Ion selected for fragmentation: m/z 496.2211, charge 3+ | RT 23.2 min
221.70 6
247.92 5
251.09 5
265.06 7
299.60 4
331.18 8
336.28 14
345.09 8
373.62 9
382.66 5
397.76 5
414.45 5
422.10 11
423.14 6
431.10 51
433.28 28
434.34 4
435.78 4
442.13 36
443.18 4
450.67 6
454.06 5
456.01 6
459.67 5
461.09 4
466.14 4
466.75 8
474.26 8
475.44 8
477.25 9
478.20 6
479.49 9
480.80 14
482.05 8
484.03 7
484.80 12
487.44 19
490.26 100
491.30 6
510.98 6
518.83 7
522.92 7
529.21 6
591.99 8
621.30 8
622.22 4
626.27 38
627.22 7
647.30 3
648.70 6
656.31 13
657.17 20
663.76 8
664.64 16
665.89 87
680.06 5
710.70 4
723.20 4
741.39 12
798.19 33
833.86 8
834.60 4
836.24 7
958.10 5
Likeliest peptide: (+304.21)-HSC(+57.02)GDGFC(+57.02)SR, probability 0.99
Modified residues: a TMTpro tag on the N-terminus, carbamidomethylation on C3 and carbamidomethylation on C8
Formula: C53[13C]7H92N18[15N]2O20S2
Error: +0.1 ppm
Protein's organism: Homo sapiens
Precursor neutral mass: 1485.641 Da
Marked peaks:
b4++ 373.62
y3+ 422.10
b5++ 431.10
b1+ 442.13
b1+ 13C 443.18
b6++ 459.67
y8++ 479.49
parent-H2O+++ 490.26
b2+ 529.21
y5+ 626.27
y5+ 13C 627.22
b9++ 657.17
y6+ 741.39
y7+ 798.19

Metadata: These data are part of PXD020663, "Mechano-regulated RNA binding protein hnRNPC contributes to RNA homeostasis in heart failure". Sample source (organism): Homo sapiens. Proteolytic enzyme: trypsin. Fragmentation was carried out by CID, with Orbitrap Fusion Lumos as the instrument. Fragments were measured at unit resolution, so match them within 0.5 m/z.